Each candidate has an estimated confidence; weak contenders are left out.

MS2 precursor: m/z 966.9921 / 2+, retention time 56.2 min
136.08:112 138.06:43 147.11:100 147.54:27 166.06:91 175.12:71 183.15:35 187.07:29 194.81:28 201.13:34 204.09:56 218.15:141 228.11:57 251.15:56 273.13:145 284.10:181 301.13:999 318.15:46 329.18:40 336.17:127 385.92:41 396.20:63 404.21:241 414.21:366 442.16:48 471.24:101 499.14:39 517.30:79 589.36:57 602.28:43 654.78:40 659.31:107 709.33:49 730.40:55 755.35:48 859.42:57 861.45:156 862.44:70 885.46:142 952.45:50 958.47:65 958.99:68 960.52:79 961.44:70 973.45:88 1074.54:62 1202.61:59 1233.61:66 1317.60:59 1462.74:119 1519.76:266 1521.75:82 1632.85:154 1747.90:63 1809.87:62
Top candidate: YHLGPYQNVMNVIGEAK - 99%
Modified residues: none
Molecular formula: C87H133N23O25S
Precursor mass error: +6.9 ppm
Explained intensity: 71%
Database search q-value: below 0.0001
Marked peaks: 147.11: y1 +K, 218.15: y2 +A, 404.21: y4 +GE, 517.30: y5 +I, 730.40: y7 +NV, 861.45: y8 +M, 960.52: y9 +V, 1202.61: y11 +QN, 1462.74: y13 +PY, 1519.76: y14 +G, 1632.85: y15 +L, 885.46: y16++ +H, 301.13: b2 +YH, 414.21: b3 +L, 471.24: b4 +G, 859.42: b7 +PYQ, 973.45: b8 +N, 602.28: b10++ +VM, 1317.60: b11 +N, 659.31: b11++, 201.13: y2-NH3, 329.18: y3-H2O, 396.20: b3-H2O, 273.13: a2, 958.47: precursor-NH3++, 187.07: internal GE, 251.15: internal HL, 318.15: internal GPY, 136.08: Imm-Y

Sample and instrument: Peptides were produced with trypsin as the protease. The fragments were produced by HCD.